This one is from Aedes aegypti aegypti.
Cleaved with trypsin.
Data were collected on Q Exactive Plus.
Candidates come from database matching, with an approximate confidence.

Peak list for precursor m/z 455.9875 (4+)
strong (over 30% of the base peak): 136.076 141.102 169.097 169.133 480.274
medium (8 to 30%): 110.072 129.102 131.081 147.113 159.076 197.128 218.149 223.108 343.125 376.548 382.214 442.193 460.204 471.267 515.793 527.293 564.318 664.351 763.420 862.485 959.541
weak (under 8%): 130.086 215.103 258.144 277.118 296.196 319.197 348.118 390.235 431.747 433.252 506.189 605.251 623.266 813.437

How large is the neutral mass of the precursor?
1819.921 Da; that is (m/z − 1.00728) times 4.

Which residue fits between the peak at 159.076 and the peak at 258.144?
Difference 99.068, in line with valine (V) (residue mass 99.068).

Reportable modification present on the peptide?
No reportable modification.

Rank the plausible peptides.
SAVDSYAPAPVVHHATAK
Match probability: 0.99
Could also be: none close

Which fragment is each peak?
147.113 y1+, 218.149 y2+, 319.197 y3+, 390.235 y4+, 527.293 y5+, 664.351 y6+, 763.420 y7+, 382.214 y7++, 862.485 y8+, 431.747 y8++, 959.541 y9+, 480.274 y9++, 515.793 y10++, 564.318 y11++, 376.548 y11+++, 159.076 b2+, 258.144 b3+, 460.204 b5+, 623.266 b6+, 129.102 y1-H2O+, 130.086 y1-NH3+, 471.267 y9-H2O++, 442.193 b5-H2O+, 605.251 b6-H2O+, 131.081 a2+, 141.102 int. AP-CO, 169.097 int. AP, 169.133 int. PV-CO, 197.128 int. PV, 215.103 int. VD, 296.196 int. PVV, 433.252 int. PVVH, 110.072 imm. H, 136.076 imm. Y